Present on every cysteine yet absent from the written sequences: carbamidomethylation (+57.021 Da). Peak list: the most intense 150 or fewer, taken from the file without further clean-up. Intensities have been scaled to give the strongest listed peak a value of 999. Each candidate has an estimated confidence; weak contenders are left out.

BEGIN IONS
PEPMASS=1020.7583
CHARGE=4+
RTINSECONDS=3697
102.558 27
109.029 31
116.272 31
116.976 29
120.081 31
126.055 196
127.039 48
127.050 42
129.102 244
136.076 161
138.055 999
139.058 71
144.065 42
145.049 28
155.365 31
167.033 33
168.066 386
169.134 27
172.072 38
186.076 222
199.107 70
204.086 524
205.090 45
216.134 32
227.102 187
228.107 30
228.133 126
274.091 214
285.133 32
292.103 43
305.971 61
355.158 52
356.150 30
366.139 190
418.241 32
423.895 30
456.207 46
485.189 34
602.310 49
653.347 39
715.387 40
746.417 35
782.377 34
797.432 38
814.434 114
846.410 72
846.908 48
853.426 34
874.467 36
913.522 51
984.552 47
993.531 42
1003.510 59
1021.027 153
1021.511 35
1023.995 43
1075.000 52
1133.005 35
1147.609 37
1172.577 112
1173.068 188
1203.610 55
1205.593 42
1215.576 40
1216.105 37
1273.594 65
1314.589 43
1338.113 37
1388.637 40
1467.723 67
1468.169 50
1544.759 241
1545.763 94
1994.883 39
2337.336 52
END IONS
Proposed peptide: INMKDLVVAYGTTENSPVTFAHFPEDTVEQKAESVGR
Posterior probability: 0.90
Calculated mass: 4078.9946 Da | Mass error: +2.3 ppm | Share of listed intensity explained: 24% | Backbone bonds with an ion: 17 of 36 | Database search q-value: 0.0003 | Observed mass: 4079.004 Da | Order taken from the database: I1-N2, M3-L6, G11-T12, T13-N15, P17-T19, F20-H22, P24-D26, T27-V28, K31-E33, S34-R37
Ion assignments: 120.081 -> imm F, 136.076 -> imm Y, 228.133 -> b2, 418.241 -> y4, 602.310 -> y11^2, 653.347 -> b12^2, 715.387 -> b6, 746.417 -> y7, 797.432 -> b7-NH3, 814.434 -> b7, 846.410 -> y15^2, 846.908 -> y15^2 isotope, 874.467 -> y8, 913.522 -> b8, 984.552 -> b9, 1003.510 -> y9, 1023.995 -> y18^2, 1147.609 -> b10, 1172.577 -> y21^2, 1203.610 -> y11, 1216.105 -> y22^2, 1544.759 -> y14, 1545.763 -> y14 isotope

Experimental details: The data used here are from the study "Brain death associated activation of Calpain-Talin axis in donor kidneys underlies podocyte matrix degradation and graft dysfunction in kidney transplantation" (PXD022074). The sample was sourced from Homo sapiens. Sample conditions: run type: fraction series; material: kidney cortex biopsy, pooled; fraction: gel slice 12. The peptides result from digestion with trypsin. Mass spectrometer: Q Exactive HF.